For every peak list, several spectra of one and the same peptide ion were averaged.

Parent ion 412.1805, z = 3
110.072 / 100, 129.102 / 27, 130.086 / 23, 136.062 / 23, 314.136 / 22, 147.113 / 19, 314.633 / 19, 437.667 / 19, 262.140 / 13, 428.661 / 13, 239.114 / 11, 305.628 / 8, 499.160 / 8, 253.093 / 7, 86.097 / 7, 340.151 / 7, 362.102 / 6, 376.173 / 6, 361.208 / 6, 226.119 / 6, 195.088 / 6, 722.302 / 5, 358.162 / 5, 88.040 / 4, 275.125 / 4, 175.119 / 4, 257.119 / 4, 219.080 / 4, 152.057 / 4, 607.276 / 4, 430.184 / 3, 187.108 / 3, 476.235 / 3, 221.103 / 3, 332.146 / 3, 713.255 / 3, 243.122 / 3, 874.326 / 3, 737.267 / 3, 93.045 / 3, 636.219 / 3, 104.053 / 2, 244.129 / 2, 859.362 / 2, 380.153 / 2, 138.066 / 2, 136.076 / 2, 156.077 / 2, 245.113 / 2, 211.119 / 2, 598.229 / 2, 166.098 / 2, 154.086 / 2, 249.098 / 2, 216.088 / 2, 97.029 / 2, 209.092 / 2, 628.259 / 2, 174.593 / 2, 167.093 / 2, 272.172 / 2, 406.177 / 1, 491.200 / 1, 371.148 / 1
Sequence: HTHHDMDVDK, probability 0.99
Calculated mass: 1233.5197 Da
Cleavages seen: 8 of 9
Residues whose order the peaks leave open: H1-T2
Interpreted peaks: D immonium at 88.04 | M immonium at 104.05 | H immonium at 110.07 | y(1)-H2O at 129.10 | y(1)-NH3 at 130.09 | y(1) at 147.11 | a(2) at 211.12 | b(2)-H2O at 221.10 | b(2) at 239.11 | y(2)-H2O at 244.13 | y(2)-NH3 at 245.11 | int(HD) at 253.09 | b(4)++ at 257.12 | y(2) at 262.14 | int(HH) at 275.13 | b(5)-H2O++ at 305.63 | b(5)++ at 314.63 | b(3)-H2O at 358.16 | y(3) at 361.21 | int(DMD) at 362.10 | b(6)-H2O++ at 371.15 | b(3) at 376.17 | b(6)++ at 380.15 | prec-H2O+++ at 406.18 | b(7)-H2O++ at 428.66 | y(7)++ at 430.18 | b(7)++ at 437.67 | y(4) at 476.24 | int(THHD) at 491.20 | int(HDMD) at 499.16 | y(5) at 607.28 | b(5) at 628.26 | y(6) at 722.30 | y(7) at 859.36 | b(7) at 874.33

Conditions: The origin of the sample is Escherichia coli. Fragmentation mode: HCD.